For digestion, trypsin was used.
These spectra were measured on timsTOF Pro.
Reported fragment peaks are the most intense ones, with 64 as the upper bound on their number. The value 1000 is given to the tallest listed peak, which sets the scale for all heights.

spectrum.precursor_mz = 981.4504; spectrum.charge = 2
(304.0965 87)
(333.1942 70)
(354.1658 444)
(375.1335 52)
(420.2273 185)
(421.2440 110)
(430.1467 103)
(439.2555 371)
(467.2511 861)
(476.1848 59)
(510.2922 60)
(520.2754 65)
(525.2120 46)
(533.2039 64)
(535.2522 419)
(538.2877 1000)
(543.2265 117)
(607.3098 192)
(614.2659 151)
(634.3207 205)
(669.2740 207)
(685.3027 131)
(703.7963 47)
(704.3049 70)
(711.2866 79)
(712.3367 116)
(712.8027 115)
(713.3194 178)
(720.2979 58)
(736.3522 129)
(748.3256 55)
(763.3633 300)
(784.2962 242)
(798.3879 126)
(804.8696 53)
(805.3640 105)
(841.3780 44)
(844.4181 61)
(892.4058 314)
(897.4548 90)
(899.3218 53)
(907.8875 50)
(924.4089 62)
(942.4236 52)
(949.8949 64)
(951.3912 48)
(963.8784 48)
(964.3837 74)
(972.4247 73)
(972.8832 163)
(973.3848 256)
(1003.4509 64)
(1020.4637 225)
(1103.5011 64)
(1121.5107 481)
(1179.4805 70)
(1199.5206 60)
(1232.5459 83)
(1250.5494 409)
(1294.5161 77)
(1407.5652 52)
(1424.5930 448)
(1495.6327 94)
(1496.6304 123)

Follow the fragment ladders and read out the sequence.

The neutral mass calculated from the precursor m/z 981.4504 and charge 2+ is 1960.886 Da.

The y ladder begins at 19.018 (water plus a proton) and is read from the C-terminus:
y2 333.1942: +314.1764 = possibly K + W
y3 420.2273: +87.0331 = S
y4 535.2522: +115.0249 = D
y5 634.3207: +99.0685 = V
y6 763.3633: +129.0426 = E
y7 892.4058: +129.0425 = E
y8 1020.4637: +128.0579 = Q
y9 1121.5107: +101.0470 = T
y10 1250.5494: +129.0387 = E
y11 1424.5930: +174.0436 = C(+71.04)
y12 1495.6327: +71.0397 = A
What remains between the final y ion and the whole peptide (MH+)? 466.26 = an unresolved gap

b series, reading in from the N-terminus, initial value a proton (1.007):
b? 354.1658: +353.1585 = an unresolved gap
b? 467.2511: +113.0853 = L/I
b? 538.2877: +71.0366 = A
b? 712.3367: +174.0490 = C(+71.04)
b? 841.3780: +129.0413 = E
b? 942.4236: +101.0456 = T
b? 1199.5206: +257.0970 = possibly A + W, or E + Q

Combined: [353.1585]LAC[+71.0371]ETQEEVDS[314.1764]. These steps give only the mass of each gap. Read L as L or I.

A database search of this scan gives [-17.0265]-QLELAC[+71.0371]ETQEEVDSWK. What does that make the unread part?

[-17.0265]-QLE weighs 353.159, for the gap of 353.1585.
WK weighs 314.174, for the gap of 314.1764.
Total: 1960.872 Da calculated, 1960.886 Da from the precursor.

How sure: 99%
Marked peaks: 538.29 -> b5, 467.25 -> b4, 1121.51 -> y9, 1424.59 -> y11, 354.17 -> b3, 535.25 -> y4, 1250.55 -> y10, 439.26 -> a4, 892.41 -> y7, 763.36 -> y6, 1020.46 -> y8, 634.32 -> y5, 420.23 -> y3, 1496.63 -> y12 M+1, 712.34 -> b6, 712.80 -> y11^2+, 1495.63 -> y12, 304.10 -> internal-C[+71.0371]E, 1232.55 -> y10-H2O, 333.19 -> y2, 520.28 -> b5-H2O, 533.20 -> internal-C[+71.0371]ETQ, 1103.50 -> y9-H2O, 924.41 -> b8-H2O, 510.29 -> a5, 1199.52 -> b10, 476.18 -> internal-AC[+71.0371]ET, 748.33 -> y12^2+, 804.87 -> y13^2+, 375.13 -> internal-AC[+71.0371]E, 942.42 -> b8, 1407.57 -> y11-NH3, 703.80 -> y11-H2O^2+, 841.38 -> b7